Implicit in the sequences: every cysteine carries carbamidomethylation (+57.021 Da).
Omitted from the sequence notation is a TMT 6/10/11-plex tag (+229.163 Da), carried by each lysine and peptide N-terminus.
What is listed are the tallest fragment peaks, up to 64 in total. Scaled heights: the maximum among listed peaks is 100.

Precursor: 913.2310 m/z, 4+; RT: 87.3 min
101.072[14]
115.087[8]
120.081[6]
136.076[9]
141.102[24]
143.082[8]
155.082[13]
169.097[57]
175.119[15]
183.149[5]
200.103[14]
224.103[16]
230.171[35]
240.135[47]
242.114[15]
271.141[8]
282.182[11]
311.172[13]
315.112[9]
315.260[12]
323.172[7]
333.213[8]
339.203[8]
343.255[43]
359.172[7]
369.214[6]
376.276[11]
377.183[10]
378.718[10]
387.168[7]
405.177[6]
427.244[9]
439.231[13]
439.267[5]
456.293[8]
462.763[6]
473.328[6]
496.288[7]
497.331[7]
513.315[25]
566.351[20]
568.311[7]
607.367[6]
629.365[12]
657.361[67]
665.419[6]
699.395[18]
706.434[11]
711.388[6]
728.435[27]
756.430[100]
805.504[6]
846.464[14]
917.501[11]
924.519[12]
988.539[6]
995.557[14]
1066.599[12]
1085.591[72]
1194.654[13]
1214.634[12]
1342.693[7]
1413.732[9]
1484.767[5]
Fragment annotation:
mz,ion
101.072,imm(Q)
115.087,int. AA-CO
120.081,imm(F)
136.076,imm(Y)
141.102,int. PA-CO
143.082,int. AA
155.082,int. PG
169.097,int. PA
175.119,y1
200.103,int. AQ
224.103,int. PGS-H2O
230.171,cleaved tag
240.135,int. PAA
242.114,int. PGS
271.141,int. AAQ
282.182,int. PAL
311.172,int. PAAA
315.112,int. PGC
315.260,a1
339.203,int. VPAA
343.255,b1
369.214,int. PALS
405.177,int. PGSY
439.231,int. PAAAQ
439.267,y4-NH3
456.293,y4
496.288,y5-NH3
497.331,b3
513.315,y5
568.311,int. PALSAQ
629.365,a4
657.361,b4
699.395,y6
728.435,a5
756.430,b5
846.464,y7
917.501,y8
924.519,b7
988.539,y9
995.557,b8
1066.599,b9
1085.591,y10
1194.654,b10
1214.634,y11
1342.693,y12
1413.732,y13
1484.767,y14
Leading candidate: LPGCVPAAAQPGSYPALSAQAAQEPAAFWGPLAR - 99%
Formula: C163[13C]4H254N43[15N]O46S
Theoretical neutral mass: 3648.8714 Da
Precursor error: +6.4 ppm
Matched intensity: 86%
Bond coverage: 20 of 33
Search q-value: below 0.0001
Source protein: Acetyl-coenzyme A synthetase 2-like, mitochondrial (Acss1, Q99NB1)
Position in protein: 38-71
Organism: Mus musculus
Observed mass: 3648.895 Da
Residues the ladder does not order: P2-G3, P6-A7, P11-Q20, P31-A33

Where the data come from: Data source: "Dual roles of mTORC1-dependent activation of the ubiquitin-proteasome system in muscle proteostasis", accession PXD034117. Organism: Mus musculus. The sample: material: skeletal muscle. Peptides were produced with trypsin as the protease. Data acquired on Q Exactive HF.